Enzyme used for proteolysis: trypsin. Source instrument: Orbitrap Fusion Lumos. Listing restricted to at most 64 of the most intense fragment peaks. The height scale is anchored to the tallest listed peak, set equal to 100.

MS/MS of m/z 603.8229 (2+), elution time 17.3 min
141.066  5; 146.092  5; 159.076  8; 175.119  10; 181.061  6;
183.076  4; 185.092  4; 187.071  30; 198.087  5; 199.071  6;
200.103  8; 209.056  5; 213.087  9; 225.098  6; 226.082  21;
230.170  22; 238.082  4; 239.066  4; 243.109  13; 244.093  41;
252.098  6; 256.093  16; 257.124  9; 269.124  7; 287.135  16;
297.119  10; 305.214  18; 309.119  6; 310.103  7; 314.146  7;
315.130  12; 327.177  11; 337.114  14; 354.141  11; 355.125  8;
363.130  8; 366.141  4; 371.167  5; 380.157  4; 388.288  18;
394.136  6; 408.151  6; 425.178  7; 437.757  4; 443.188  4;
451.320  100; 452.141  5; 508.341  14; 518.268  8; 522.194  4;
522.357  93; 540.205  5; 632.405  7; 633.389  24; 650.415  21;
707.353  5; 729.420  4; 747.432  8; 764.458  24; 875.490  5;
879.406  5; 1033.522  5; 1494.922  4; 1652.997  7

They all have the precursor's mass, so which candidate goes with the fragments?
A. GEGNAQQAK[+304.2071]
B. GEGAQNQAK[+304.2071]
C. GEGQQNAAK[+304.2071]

It is B, GEGAQNQAK[+304.2071].

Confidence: 99%
Peak labels: 159.076 a2, 187.071 b2, 200.103 internal-AQ, 226.082 b3-H2O, 243.109 internal-QN, 244.093 b3, 257.124 internal-GAQ, 287.135 a4, 297.119 b4-H2O, 305.214 tag ion, 314.146 internal-AQN, 315.130 b4, 371.167 internal-QNQ, 425.178 b5-H2O, 443.188 b5, 451.320 y1, 522.357 y2, 540.205 b6-NH3, 632.405 y3-H2O, 633.389 y3-NH3, 650.415 y3, 747.432 y4-NH3, 764.458 y4, 875.490 y5-NH3